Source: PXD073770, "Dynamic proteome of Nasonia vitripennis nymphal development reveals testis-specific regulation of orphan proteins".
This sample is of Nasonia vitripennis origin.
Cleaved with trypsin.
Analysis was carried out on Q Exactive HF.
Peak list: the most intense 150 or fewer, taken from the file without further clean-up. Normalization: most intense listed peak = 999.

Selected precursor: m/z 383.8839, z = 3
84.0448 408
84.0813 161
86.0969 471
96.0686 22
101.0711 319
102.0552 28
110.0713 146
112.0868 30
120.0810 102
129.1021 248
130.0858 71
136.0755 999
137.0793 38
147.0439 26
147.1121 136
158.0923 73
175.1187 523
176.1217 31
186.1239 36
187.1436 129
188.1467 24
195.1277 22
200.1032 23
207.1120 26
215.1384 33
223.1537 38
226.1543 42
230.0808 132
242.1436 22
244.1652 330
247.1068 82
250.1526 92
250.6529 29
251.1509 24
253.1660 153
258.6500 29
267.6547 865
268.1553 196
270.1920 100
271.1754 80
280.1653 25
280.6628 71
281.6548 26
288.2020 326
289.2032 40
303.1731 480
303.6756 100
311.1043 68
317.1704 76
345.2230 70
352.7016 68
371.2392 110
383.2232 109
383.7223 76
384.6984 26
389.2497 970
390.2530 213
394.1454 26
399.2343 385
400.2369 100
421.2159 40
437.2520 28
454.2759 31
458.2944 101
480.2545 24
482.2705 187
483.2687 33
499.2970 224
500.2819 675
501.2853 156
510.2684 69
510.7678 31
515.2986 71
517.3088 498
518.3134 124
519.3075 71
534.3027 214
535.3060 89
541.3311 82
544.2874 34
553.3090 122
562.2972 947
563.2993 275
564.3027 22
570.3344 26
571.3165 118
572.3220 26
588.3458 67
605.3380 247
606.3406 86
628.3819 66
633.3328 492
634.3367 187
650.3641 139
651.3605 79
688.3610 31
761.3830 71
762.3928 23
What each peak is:
  136.0755 Imm-Y
  389.2497 y3
  562.2972 b4
  500.2819 y4-NH3
  175.1187 y1
  517.3088 y4
  633.3328 b5
  86.0969 Imm-L/I
  84.0448 Imm-E-H2O
  399.2343 b3
  288.2020 y2
  101.0711 Imm-Q
  563.2993 b4 13C
  605.3380 a5
  499.2970 y4-H2O
  534.3027 a4
  390.2530 y3 13C
  634.3367 b5 13C
  501.2853 y4-NH3 13C
  253.1660 b2-NH3
  187.1436 int(TL-CO)
  518.3134 y4 13C
  571.3165 y5-NH3
  371.2392 a3
  400.2369 b3 13C
  270.1920 b2
  250.1526 y4-H2O^2
  535.3060 a4 13C
  606.3406 a5 13C
  271.1754 y2-NH3
  317.1704 b5^2
  158.0923 y1-NH3
  510.2684 y8-NH3^2
  588.3458 y5
  289.2032 y2 13C
  137.0793 Imm-Y 13C
  186.1239 y3-H2O^2
  544.2874 b4-H2O
  215.1384 int(TL)
  510.7678 y8-NH3^2 13C
  176.1217 y1 13C
  112.0868 Imm-R-NH3
  250.6529 y4-H2O^2 13C
  102.0552 Imm-E
  281.6548 b4^2
  570.3344 y5-H2O
  572.3220 y5-NH3 13C
  188.1467 int(TL-CO) 13C
  200.1032 int(AQ)
  195.1277 y3^2
  564.3027 b4 13C2
Match: LREYAQTLR - 0.99
Chemical formula: C50H84N16O15
Calculated monoisotopic mass: 1148.6302 Da
Explained intensity: 68%
Bond coverage: 7 of 8
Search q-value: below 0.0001
Protein's organism: Nasonia vitripennis
Precursor neutral mass: 1148.630 Da
Residues whose order the peaks leave open: L1-R2